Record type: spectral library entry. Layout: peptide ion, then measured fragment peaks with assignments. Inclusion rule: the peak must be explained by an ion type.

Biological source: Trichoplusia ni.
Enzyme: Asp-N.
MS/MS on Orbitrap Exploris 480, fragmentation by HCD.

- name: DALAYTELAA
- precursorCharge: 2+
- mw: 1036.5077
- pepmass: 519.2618
ProductMz intensity       ion
=============================
  136.076       261    imm(Y)
  157.134       126 internal AL-CO
  159.077       639        a2
  161.092       999        y2
  185.129       268 internal AL
  187.071       664        b2
  207.113        61 internal AY-CO
  213.087       115 internal TE-H2O
  215.140        67 internal EL-CO
  231.098       234 internal TE
  235.108        83 internal AY
  243.134        50 internal EL
  247.108       129 internal YT-H2O
  256.166        56    y3-H2O
  265.119        76 internal YT
  272.162        72        a3
  274.175        47        y3
  300.156       733        b3
  318.145       128 internal AYT-H2O
  326.171        52 internal TEL-H2O
  336.157       114 internal AYT
  344.181       223 internal TEL
  371.192       520        b4
  376.151       212 internal YTE-H2O
  394.162       112 internal YTE
  415.219        98 internal TELA
  465.198        99 internal AYTE
  506.265        42        a5
  507.248        62 internal YTEL
  534.257       146        b5
  617.295       189    b6-H2O
  635.305       120        b6
  649.318        60    y6-H2O
  746.339       227    b7-H2O
  764.349        87        b7
//
Confidence in the match: 99%

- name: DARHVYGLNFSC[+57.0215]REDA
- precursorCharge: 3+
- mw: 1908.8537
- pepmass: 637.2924
ProductMz intensity       ion
=============================
  120.081       400    imm(F)
  136.076       485    imm(Y)
  159.076        68        a2
  240.620       133      b4^2
  290.154       147      b5^2
  343.173       178        b3
  371.686       114      b6^2
  400.196       722      b7^2
  456.739        92      b8^2
  463.208        74    b4-NH3
  480.231       916        b4
  490.225        72        y4
  513.760       256      b9^2
  551.305       104        a5
  579.301       572        b5
  650.259       280        y5
  737.289       999        y6
  742.365       194        b6
  799.388       709        b7
  884.358       551        y7
  884.476       168        a8
  912.472       184        b8
  981.379       130    y8-NH3
  998.401       773        y8
 1026.516       167        b9
 1151.480       100   y10-NH3
 1168.505       291       y10
//
Confidence in the match: 99%

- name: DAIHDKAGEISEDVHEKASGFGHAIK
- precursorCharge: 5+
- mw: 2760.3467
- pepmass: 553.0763
ProductMz intensity       ion
=============================
  120.081       247    imm(F)
  129.102       999    y1-H2O
  130.086       348    y1-NH3
  147.113       515        y1
  159.077       679        a2
  187.072       411        b2
  234.651       228      y4^2
  253.093       143 internal HD
  260.197       140        y2
  331.234       168        y3
  332.111       152 internal SED
  376.190       145      b7^2
  427.894       338     y12^3
  460.918       542     y13^3
  515.866       118     y24^5
  516.063       270   y24^5+i
  525.314       284        y5
  525.765       196     b10^2
  549.675       249   p-NH3^5
  549.877       169 p-NH3^5+i
  550.074       119 p-NH3^5+2i
  571.285       346     y16^3
  572.812       144     y11^2
  641.343       263     y12^2
  641.841       306   y12^2+i
  690.875       147     y13^2
  691.312       505     b13^2
  748.389       140     y14^2
  751.376       184        b7
  812.911       126     y15^2
  816.440       207        y8
  856.424       560     y16^2
  887.474       279        y9
  937.436       138        b9
  938.439       145      b9+i
//
Confidence in the match: 99%

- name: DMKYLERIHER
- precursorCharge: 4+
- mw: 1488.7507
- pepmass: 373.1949
ProductMz intensity       ion
=============================
  136.076       335    imm(Y)
  175.119       314        y1
  219.080       191        a2
  221.113        61      y3^2
  304.163       179        y2
  347.193        95  y5-NH3^2
  355.708       169      y5^2
  411.224       153  y6-H2O^2
  415.236       193      y9^3
  420.228       616      y6^2
  441.221        72        y3
  476.770       656      y7^2
  549.790       100  y8-NH3^2
  554.307       116        y4
  558.301       999      y8^2
  622.351       205      y9^2
//
Confidence in the match: 99%